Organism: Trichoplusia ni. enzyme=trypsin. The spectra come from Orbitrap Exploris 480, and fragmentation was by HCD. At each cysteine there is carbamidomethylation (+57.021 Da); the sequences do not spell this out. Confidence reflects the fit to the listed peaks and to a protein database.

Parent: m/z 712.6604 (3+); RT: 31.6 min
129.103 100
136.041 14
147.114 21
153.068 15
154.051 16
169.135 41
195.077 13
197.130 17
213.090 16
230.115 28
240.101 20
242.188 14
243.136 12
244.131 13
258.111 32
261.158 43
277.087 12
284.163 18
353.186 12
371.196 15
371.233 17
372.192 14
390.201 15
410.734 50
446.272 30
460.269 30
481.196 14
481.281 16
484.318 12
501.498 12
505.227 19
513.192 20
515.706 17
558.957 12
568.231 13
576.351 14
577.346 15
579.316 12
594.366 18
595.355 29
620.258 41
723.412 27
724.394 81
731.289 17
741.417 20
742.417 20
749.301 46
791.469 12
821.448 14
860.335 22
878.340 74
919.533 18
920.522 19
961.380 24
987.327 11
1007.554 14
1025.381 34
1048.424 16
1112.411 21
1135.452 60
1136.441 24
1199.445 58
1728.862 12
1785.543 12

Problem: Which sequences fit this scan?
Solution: QEIKLEPVSSM[Oxidation]EEDDENK
Posterior probability: 99%

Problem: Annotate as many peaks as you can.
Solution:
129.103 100 y(1)-H2O
136.041 14 n/a
147.114 21 y(1)
153.068 15 n/a
154.051 16 n/a
169.135 41 int PV-CO
195.077 13 n/a
197.130 17 int PV
213.090 16 n/a
230.115 28 a(2)
240.101 20 b(2)-H2O
242.188 14 int IK
243.136 12 int EI
244.131 13 y(2)-NH3
258.111 32 b(2)
261.158 43 y(2)
277.087 12 int M[Oxidation]E
284.163 18 int PVS
353.186 12 b(3)-H2O
371.196 15 b(3)
371.233 17 int EIK
372.192 14 y(3)-H2O
390.201 15 y(3)
410.734 50 b(7)-H2O++
446.272 30 n/a
460.269 30 b(8)-H2O++
481.196 14 y(8)-CH4SO++
481.281 16 b(4)-H2O
484.318 12 int EIKL
501.498 12 n/a
505.227 19 y(4)
513.192 20 y(8)++
515.706 17 n/a
558.957 12 n/a
568.231 13 n/a
576.351 14 n/a
577.346 15 n/a
579.316 12 n/a
594.366 18 b(5)-H2O
595.355 29 b(5)-NH3
620.258 41 y(5)
723.412 27 b(6)-H2O
724.394 81 b(6)-NH3
731.289 17 y(6)-H2O
741.417 20 b(6)
742.417 20 n/a
749.301 46 y(6)
791.469 12 n/a
821.448 14 b(7)-NH3
860.335 22 y(7)-H2O
878.340 74 y(7)
919.533 18 b(8)-H2O
920.522 19 b(8)-NH3
961.380 24 y(8)-CH4SO
987.327 11 n/a
1007.554 14 b(9)-NH3
1025.381 34 y(8)
1048.424 16 n/a
1112.411 21 y(9)
1135.452 60 y(10)-CH4SO
1136.441 24 n/a
1199.445 58 y(10)
1728.862 12 n/a
1785.543 12 n/a